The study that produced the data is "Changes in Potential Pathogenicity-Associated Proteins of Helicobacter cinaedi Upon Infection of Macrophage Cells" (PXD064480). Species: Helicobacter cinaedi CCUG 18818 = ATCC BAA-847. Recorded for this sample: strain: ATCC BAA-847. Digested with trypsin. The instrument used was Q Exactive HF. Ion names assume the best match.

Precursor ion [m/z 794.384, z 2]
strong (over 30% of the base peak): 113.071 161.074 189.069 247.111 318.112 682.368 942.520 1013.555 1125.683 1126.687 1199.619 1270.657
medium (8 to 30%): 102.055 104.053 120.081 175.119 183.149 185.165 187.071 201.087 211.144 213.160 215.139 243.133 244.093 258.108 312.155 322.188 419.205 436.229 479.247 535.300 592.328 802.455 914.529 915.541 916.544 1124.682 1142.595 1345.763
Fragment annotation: 1013.555 (y8); 942.520 (y7); 1199.619 (y10); 682.368 (y5); 161.074 (a2); 189.069 (b2); 1270.657 (y11); 318.112 (b3); 436.229 (y3); 258.108 (internal-EAG); 175.119 (y1); 535.300 (y4); 1142.595 (y9); 201.087 (internal-EA); 120.081 (imm. F); 187.071 (internal-GE); 104.053 (imm. M); 419.205 (y3-NH3); 102.055 (imm. E); 322.188 (y2)
Best candidate: GMEAGEAFIFVNFR - 0.99
PTMs: none
Formula: C73H106N18O20S
Taxon: Helicobacter cinaedi
Measured neutral mass: 1586.753 Da
Order taken from the database: G1-M2, F8-I9